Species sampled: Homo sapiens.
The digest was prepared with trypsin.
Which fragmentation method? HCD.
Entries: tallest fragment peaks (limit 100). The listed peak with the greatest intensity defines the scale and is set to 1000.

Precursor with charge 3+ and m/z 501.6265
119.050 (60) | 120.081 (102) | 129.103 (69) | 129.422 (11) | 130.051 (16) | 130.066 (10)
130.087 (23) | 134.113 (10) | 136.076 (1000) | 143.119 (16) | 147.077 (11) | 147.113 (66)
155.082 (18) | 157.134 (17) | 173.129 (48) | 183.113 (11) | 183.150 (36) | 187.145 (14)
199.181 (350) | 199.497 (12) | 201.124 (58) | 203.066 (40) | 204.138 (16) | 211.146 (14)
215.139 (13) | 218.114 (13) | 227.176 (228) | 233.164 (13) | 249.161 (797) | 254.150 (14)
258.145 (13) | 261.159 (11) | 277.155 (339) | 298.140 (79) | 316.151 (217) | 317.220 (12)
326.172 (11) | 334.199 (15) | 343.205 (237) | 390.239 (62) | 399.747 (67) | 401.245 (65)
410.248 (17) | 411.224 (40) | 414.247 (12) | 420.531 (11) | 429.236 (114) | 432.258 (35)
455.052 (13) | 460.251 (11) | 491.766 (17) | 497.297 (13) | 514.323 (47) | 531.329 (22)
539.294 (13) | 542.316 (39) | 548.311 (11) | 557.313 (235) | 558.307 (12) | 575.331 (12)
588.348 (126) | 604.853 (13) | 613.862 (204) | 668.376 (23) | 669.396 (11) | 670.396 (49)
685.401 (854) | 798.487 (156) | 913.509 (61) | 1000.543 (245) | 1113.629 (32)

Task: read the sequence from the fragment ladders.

The neutral mass calculated from the precursor m/z 501.6265 and charge 3+ is 1501.858 Da.

Starting from water plus a proton (19.018), the y series reads from the C-terminus:
y1 147.113: +128.095 = K
y3 432.258: +285.145 = a gap that may be E + R, or V + W (this step gives no order)
y4 531.329: +99.071 = V
y5 588.348: +57.019 = G
y6 685.401: +97.053 = P
y7 798.487: +113.086 = L/I
y8 913.509: +115.022 = D
y9 1000.543: +87.034 = S
y10 1113.629: +113.086 = L/I
MH+ minus the last y ion: 389.24 = an unassigned stretch

b series from the N-terminal end, starting value H+ (1.007):
b2 277.155: +276.148 = a gap that may be L/I + Y (this step gives no order)
b3 390.239: +113.084 = L/I

Combined: [gap 276.148]LLSDLPGV[gap 285.145]K. These steps give only the mass of each gap. Mass does not tell L from I, so L stands for either.

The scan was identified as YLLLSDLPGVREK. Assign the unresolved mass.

YL weighs 276.147, for the gap of 276.148.
RE weighs 285.144, for the gap of 285.145.
Total: 1501.850 Da calculated, 1501.858 Da from the precursor.

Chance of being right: 99%
Fragment matches: 129.103 [y1-H2O], 130.066 [y2-NH3++], 130.087 [y1-NH3], 136.076 [immonium Y], 147.113 [y1], 155.082 [PG internal], 173.129 [LS-CO internal], 183.113 [LS-H2O internal], 183.150 [LP-CO internal], 199.181 [LL-CO internal], 201.124 [LS internal], 203.066 [SD internal], 211.146 [LP internal], 227.176 [LL internal], 249.161 [a2], 254.150 [PGV internal], 258.145 [y2-H2O], 277.155 [b2], 298.140 [LSD-H2O internal], 316.151 [LSD internal], 326.172 [DLP internal], 334.199 [y6-H2O++], 343.205 [y6++], 390.239 [b3], 399.747 [y7++], 414.247 [y3-H2O], 429.236 [LLSD internal], 432.258 [y3], 491.766 [y9-H2O++], 531.329 [y4], 539.294 [PGVRE internal], 548.311 [y10-H2O++], 557.313 [y10++], 588.348 [y5], 604.853 [y11-H2O++], 613.862 [y11++], 668.376 [y6-NH3], 670.396 [y12++], 685.401 [y6], 798.487 [y7], 913.509 [y8], 1000.543 [y9], 1113.629 [y10]